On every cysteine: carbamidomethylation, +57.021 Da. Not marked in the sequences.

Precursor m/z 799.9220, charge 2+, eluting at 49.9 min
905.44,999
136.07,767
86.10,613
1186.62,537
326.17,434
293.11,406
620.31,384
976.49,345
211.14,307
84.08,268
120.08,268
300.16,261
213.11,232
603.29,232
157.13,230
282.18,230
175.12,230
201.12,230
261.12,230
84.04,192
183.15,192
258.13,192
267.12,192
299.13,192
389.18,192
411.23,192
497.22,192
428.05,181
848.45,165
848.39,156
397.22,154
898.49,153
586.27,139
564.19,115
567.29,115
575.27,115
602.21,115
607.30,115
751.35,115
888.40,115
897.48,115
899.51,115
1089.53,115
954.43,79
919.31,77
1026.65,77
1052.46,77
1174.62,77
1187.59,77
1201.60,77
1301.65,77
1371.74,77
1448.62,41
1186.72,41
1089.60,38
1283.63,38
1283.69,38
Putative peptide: IAIDPLAGPMPYQGR
Posterior probability: 99%
Close rivals: none
Elemental formula: C72H115N19O20S
Calculated mass: 1597.8286 Da
Intensity explained: 48%
Bonds covered: 9 of 14
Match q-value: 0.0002
Measured neutral mass: 1597.829 Da
Stretches of unproven order: I1-I3, P11-G14
Peak labels:
| m/z | ion |
|---|---|
| 84.04 | imm. Q-NH3 |
| 86.10 | imm. L/I |
| 157.13 | a2 |
| 175.12 | y1 |
| 282.18 | internal PLA |
| 300.16 | internal AID |
| 326.17 | internal IDP |
| 389.18 | internal PYQ |
| 567.29 | internal PLAGPM |
| 603.29 | y5-NH3 |
| 620.31 | y5 |
| 751.35 | y6 |
| 848.39 | y7 |
| 888.40 | y8-NH3 |
| 905.44 | y8 |
| 976.49 | y9 |
| 1089.53 | y10 |
| 1186.62 | y11 |
| 1283.63 | y12-H2O |
| 1301.65 | y12 |

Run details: Proteolytic enzyme: trypsin.